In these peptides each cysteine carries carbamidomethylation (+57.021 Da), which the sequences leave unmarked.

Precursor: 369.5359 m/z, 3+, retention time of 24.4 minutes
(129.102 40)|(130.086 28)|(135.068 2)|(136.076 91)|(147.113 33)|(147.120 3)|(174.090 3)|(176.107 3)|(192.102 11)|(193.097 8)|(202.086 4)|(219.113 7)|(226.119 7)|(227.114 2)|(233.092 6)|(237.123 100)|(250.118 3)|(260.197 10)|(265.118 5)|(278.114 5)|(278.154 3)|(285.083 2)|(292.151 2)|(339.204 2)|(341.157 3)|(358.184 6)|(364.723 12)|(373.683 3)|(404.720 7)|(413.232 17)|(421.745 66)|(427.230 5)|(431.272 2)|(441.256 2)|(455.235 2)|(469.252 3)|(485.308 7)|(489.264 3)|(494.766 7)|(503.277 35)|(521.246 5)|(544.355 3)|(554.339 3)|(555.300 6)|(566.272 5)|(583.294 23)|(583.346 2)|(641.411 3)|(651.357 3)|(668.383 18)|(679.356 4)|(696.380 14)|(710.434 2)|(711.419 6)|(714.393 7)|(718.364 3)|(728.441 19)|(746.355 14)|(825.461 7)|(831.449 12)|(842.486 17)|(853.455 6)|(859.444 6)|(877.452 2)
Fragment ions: y1+ 147.113, y2+ 260.197, y4+ 485.308, y5+ 641.411, y6+ 728.441, y6++ 364.723, y7+ 842.486, y7++ 421.745, y8++ 503.277, b2+ 265.118, y1-H2O+ 129.102, y1-NH3+ 130.086, y6-H2O+ 710.434, y6-NH3+ 711.419, y7-NH3+ 825.461, y7-NH3++ 413.232, y8-NH3++ 494.766, a2+ 237.123, int. PQ 226.119, int. YN-CO 250.118, int. YN 278.114, int. PQL 339.204, int. NSR 358.184, int. NSRP 455.235, int. SRPQ 469.252, int. YNSR 521.246, imm(Y) 136.076
Top hit: TYNSRPQLK
Conf.: very high
Molecular formula: C48H79N15O15; Precursor mass error: -1.9 ppm; Intensity explained: 72%; Backbone bonds with an ion: 7 of 8; Taxon: Trichoplusia ni; Observed mass: 1105.586 Da; Residues whose order the peaks leave open: P6-Q7

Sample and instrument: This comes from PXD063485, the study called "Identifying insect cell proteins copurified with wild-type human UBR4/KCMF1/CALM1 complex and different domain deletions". Material from Trichoplusia ni was analysed. Sample details: strain: High Five cells; material: purified recombinant human UBR4/KCMF1/CALM1 complex with copurified insect proteins; extract: HisTrap affinity and size-exclusion purification. The proteins were cleaved with trypsin. The measurements used Orbitrap Exploris 480 as the mass spectrometer and HCD for fragmentation.